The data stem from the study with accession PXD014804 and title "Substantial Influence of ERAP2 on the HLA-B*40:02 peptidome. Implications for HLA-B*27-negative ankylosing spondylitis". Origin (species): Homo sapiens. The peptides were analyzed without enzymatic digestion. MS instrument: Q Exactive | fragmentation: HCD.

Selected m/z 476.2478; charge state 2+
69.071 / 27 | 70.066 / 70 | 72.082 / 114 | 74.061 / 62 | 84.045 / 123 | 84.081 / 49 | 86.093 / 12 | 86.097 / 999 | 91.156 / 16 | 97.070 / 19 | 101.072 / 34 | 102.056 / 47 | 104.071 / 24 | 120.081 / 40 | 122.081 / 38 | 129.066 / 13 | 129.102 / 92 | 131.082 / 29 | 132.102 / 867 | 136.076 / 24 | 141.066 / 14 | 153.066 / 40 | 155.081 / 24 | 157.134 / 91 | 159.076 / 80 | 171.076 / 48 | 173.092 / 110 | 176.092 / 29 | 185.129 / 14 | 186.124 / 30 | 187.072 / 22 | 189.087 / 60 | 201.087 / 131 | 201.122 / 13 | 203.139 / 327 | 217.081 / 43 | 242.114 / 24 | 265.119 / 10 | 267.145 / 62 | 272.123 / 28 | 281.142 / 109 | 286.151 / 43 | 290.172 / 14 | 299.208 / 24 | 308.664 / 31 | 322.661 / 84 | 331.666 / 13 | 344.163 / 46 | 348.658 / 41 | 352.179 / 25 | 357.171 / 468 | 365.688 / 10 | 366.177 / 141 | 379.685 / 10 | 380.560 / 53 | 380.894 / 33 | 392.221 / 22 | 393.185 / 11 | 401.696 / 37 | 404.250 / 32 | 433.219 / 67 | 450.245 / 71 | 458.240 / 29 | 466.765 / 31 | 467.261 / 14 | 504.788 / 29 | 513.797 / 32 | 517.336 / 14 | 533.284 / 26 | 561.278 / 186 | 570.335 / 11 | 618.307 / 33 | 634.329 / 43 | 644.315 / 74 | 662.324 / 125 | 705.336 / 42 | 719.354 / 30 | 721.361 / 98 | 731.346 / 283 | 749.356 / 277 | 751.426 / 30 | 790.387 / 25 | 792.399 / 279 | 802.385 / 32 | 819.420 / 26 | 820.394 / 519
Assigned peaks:
132.102  y1 +I
203.139  y2 +A
290.172  y3 +S
286.151  b2 +RE
433.219  b3 +F
561.278  b4 +Q
281.142  b4++
662.324  b5 +T
331.666  b5++
749.356  b6 +S
820.394  b7 +A
185.129  y2-H2O
644.315  b5-H2O
322.661  b5-H2O++
731.346  b6-H2O
366.177  b6-H2O++
802.385  b7-H2O
401.696  b7-H2O++
533.284  a4
634.329  a5
721.361  a6
792.399  a7
131.082  internal-SA-CO
141.066  internal-SA-H2O
159.076  internal-SA
171.076  internal-TS-H2O
189.087  internal-TS
74.061  T immonium
84.045  E-H2O immonium
86.097  L/I immonium
101.072  Q immonium
102.056  E immonium
120.081  F immonium
Assignment: REFQTSAI (prob. 99%)
Elemental formula: C41H66N12O14
Precursor mass error: -1.2 ppm
Protein: ATP synthase F(0) complex subunit C3, mitochondrial (ATP5MC3, P48201)
Taxon: Homo sapiens